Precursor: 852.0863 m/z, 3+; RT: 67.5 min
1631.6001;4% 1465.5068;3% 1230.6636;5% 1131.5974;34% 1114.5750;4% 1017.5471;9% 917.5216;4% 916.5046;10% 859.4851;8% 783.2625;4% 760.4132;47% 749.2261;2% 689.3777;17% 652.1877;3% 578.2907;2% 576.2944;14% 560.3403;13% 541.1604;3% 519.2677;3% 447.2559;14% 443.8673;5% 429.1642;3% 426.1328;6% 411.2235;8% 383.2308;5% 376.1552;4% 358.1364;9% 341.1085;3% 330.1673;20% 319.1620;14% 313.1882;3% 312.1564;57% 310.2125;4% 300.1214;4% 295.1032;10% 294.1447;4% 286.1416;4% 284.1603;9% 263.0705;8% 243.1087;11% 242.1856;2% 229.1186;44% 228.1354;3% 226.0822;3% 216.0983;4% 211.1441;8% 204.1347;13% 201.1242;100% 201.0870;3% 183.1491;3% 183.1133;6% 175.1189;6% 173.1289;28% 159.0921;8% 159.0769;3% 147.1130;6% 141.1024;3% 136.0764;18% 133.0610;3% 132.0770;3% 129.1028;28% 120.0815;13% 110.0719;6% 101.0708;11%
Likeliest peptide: DLTVNQDYM[+15.9949]DLVNTGVAELKDGK
Match probability: 0.99
Other candidates: n/a
Mods: oxidation on M9; Calculated monoisotopic mass: 2553.2268 Da; Error: +4.0 ppm
Peak annotations:
  101.0708 Q immonium
  129.1028 y1-18
  136.0764 Y immonium
  147.1130 y1
  159.0769 internal TG
  201.0870 internal AE
  201.1242 a2
  204.1347 y2
  216.0983 internal NT
  228.1354 internal GVA
  229.1186 b2
  242.1856 internal LK
  243.1087 internal NQ
  263.0705 internal M[+15.9949]D
  312.1564 b3-18
  319.1620 y3
  330.1673 b3
  358.1364 internal NQD
  376.1552 internal M[+15.9949]DL
  411.2235 b4-18
  426.1328 internal DYM[+15.9949]
  447.2559 y4
  541.1604 internal DYM[+15.9949]D
  560.3403 y5
  689.3777 y6
  760.4132 y7
  859.4851 y8
  916.5046 y9
  1017.5471 y10
  1114.5750 y11-17
  1131.5974 y11
  1230.6636 y12

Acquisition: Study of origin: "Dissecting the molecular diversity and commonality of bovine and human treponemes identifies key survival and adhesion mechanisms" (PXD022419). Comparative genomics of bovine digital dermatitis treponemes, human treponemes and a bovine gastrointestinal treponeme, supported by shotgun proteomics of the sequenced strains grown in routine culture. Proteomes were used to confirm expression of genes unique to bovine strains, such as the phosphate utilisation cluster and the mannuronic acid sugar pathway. Recorded for this sample: material: cell pellet. Protease for the digest: trypsin. Data were collected on Q Exactive.